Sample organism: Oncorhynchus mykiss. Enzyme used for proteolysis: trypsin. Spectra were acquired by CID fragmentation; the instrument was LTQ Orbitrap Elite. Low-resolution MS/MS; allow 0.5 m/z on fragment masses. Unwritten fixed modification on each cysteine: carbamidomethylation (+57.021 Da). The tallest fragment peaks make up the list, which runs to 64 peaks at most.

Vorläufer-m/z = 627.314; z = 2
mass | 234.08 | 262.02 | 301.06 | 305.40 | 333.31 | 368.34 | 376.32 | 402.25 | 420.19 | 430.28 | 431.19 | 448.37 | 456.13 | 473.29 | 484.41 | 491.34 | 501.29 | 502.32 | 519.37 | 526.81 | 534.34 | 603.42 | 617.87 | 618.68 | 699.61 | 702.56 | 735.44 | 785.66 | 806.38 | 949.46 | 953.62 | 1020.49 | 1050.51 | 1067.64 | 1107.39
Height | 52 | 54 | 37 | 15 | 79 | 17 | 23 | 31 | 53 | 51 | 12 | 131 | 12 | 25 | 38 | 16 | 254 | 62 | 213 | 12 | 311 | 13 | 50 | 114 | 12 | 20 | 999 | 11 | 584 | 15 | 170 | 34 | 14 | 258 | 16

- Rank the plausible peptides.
  SVNFAPDFAASK, high

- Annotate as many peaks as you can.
  234.08 = y2+, 301.06 = b3+, 376.32 = y4+, 420.19 = a4+, 430.28 = b4-H2O+, 448.37 = b4+, 501.29 = b5-H2O+, 519.37 = b5+, 534.34 = y10++, 618.68 = p-H2O++, 735.44 = y7+, 806.38 = y8+, 953.62 = y9+, 1020.49 = b10+, 1067.64 = y10+

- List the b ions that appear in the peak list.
  b3, b4, b5 and b10.

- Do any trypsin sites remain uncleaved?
  No site was missed.

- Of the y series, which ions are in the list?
  y2, y4, y7, y8, y9 and y10.